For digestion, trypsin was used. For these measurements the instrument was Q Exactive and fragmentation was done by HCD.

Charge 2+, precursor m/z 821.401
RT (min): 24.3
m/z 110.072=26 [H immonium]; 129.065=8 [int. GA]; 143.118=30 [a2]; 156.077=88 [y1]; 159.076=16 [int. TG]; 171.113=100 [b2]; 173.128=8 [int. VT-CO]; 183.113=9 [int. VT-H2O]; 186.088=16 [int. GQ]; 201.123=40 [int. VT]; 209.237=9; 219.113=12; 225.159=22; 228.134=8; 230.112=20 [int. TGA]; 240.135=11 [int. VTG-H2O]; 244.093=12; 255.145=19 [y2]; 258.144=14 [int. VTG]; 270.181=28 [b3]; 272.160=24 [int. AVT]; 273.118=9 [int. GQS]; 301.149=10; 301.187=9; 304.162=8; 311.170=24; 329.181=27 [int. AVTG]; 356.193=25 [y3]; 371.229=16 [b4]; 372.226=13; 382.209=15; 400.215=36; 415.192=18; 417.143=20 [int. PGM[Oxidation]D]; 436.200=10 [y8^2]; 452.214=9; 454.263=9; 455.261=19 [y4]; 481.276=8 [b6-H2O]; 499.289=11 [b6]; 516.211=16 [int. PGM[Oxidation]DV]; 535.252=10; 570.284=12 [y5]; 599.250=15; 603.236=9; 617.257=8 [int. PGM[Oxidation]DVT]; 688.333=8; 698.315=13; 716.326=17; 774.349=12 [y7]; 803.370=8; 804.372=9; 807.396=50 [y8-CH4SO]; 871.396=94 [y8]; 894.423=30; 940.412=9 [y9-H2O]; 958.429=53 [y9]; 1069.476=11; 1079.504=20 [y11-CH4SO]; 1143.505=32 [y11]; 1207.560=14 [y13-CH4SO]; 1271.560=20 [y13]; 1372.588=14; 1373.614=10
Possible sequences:
* VAVTGAGQSPGM[Oxidation]DVTVH 85%
* VAVTGAGQSP[Oxidation]GMDVTVH 10%
Monoisotopic mass: 1640.7828 Da; Backbone bonds with an ion: 12 of 16; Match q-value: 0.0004; Neutral mass: 1640.787 Da; Cleavage: one end was not made by the enzyme